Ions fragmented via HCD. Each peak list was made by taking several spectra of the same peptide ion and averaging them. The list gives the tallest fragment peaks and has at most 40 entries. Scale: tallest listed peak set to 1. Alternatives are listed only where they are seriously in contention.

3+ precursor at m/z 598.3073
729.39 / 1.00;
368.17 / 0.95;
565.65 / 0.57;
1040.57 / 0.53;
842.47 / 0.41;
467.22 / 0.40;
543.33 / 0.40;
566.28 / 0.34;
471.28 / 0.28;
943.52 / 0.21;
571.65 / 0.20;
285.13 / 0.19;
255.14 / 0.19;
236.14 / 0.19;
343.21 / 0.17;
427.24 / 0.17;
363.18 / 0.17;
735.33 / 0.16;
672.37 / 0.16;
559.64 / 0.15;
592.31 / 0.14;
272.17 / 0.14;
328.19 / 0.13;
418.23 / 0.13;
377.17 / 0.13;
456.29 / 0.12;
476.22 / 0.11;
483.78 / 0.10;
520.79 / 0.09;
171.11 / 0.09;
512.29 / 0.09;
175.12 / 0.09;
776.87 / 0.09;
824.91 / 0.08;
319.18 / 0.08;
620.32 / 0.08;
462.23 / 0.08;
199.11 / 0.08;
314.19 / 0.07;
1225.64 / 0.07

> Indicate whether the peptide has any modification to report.
Yes, the peptide is modified: an iTRAQ 4-plex tag on the N-terminus and phosphorylation on S3.

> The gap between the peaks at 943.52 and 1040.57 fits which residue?
With a residue mass of 97.05, proline (P) matches the gap of 97.05.

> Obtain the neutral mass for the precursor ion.
The calculation (m/z − 1.00728) × 3 returns 1791.900 Da.

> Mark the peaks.
171.11 → internal LG
175.12 → y1
199.11 → internal PT
236.14 → b3-H3PO4++
255.14 → y2-NH3
272.17 → y2
285.13 → b3++
328.19 → b5-H3PO4++
343.21 → y3
368.17 → b5-H2O++
377.17 → b5++
427.24 → b7-H3PO4++
456.29 → y4
467.22 → b7-H2O++
471.28 → b3-H3PO4
476.22 → b7++
483.78 → b8-H3PO4++
512.29 → b9-H3PO4++
520.79 → y10++
543.33 → y5
565.65 → prec-H3PO4+++
592.31 → prec-H2O+++
620.32 → b11-H3PO4++
672.37 → y6
729.39 → y7
735.33 → b5-H2O
842.47 → y8
943.52 → y9
1040.57 → y10

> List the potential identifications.
[+144.1021]-TRS[+79.9663]PSPTLGESLAPR
Estimated probability: 85%
Not ruled out: [+144.1021]-T[+79.9663]RSPSPTLGESLAPR [10%]
The doubt is over which residue is modified.

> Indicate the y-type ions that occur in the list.
y1, y2, y3, y4, y5, y6, y7, y8, y9 and y10.

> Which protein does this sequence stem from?
Pleckstrin homology-like domain family B member 1 (Phldb1, Q6PDH0), residues 518 to 532.

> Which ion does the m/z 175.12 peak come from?
The peak at m/z 175.12 is assigned to y1, which represents the last residue (R), charge 1+.